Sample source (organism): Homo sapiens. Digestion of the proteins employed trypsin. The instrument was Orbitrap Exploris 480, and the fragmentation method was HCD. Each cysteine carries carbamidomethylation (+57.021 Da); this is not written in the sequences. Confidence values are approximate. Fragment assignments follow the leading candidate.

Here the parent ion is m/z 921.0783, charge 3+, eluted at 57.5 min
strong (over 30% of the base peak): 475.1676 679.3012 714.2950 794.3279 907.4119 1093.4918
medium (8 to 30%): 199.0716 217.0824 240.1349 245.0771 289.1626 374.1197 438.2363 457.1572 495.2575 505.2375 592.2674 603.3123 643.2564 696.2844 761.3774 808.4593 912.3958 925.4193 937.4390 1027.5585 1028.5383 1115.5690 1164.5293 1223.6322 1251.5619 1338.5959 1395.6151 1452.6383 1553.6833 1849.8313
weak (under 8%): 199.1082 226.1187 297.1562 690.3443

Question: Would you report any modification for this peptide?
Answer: Yes: deamidation on N1.

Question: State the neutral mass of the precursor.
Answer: Evaluating 3 × (m/z − 1.00728) gives 2760.213 Da.

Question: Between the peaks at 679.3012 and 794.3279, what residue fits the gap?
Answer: The residue mass of aspartate (D) is 115.0269, which matches the gap of 115.0267.

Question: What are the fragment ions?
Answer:
* 289.1626 = y2 +NR
* 505.2375 = y4 +SE
* 592.2674 = y5 +S
* 679.3012 = y6 +S
* 794.3279 = y7 +D
* 907.4119 = y8 +L
* 1093.4918 = y9 +W
* 1164.5293 = y10 +A
* 1251.5619 = y11 +S
* 1338.5959 = y12 +S
* 1395.6151 = y13 +G
* 1452.6383 = y14 +G
* 1553.6833 = y15 +T
* 1849.8313 = y19
* 925.4193 = y19^2
* 245.0771 = b2 +N(+0.98)E
* 374.1197 = b3 +E
* 475.1676 = b4 +T
* 643.2564 = b6 +PA
* 714.2950 = b7 +A
* 912.3958 = b9 +PT
* 457.1572 = b4-H2O
* 696.2844 = b7-H2O
* 217.0824 = a2
* 199.1082 = internal TP
* 226.1187 = internal PAG
* 240.1349 = internal PAA
* 297.1562 = internal PAGA
* 438.2363 = internal PAAPT
* 495.2575 = internal PTPAGA

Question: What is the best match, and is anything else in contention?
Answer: N(+0.98)EETPAAPTPAGATGGSSAWLDSSSENR (confident, 98%)